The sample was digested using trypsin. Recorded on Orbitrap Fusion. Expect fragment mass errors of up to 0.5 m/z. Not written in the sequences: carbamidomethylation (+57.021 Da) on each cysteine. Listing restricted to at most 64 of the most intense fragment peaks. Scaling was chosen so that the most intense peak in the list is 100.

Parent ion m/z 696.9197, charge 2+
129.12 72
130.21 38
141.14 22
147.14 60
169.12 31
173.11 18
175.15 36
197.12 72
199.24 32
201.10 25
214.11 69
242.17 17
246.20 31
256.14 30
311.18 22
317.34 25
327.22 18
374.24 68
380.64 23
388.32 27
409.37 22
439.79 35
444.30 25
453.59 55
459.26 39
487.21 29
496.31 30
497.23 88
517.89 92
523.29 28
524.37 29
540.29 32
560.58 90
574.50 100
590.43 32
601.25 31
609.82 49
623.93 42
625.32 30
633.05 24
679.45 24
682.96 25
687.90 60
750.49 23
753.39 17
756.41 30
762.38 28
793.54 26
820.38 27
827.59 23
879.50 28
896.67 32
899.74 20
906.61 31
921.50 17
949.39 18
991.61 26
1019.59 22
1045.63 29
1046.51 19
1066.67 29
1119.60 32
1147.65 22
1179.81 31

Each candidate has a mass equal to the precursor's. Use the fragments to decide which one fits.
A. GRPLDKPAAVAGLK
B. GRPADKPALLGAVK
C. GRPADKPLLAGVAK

Candidate B. Matched ions (b and y): 11 for A, 19 for B and 12 for C.

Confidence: very strong, 99%
Ion assignments: 574.50: b12++; 497.23: b5+; 197.12: b2-NH3+; 129.12: y1-H2O+; 214.11: b2+; 374.24: y4+; 687.90: prec-H2O++; 147.14: y1+; 623.93: b13++; 590.43: y12++; 896.67: y9+; 906.61: b9+; 1179.81: y12+; 246.20: y2+; 625.32: b6+; 487.21: y5+; 879.50: y9-NH3+; 793.54: b8+; 991.61: a10+; 317.34: y3+; 750.49: y8-H2O+; 311.18: b3+; 1147.65: b12+; 1019.59: b10+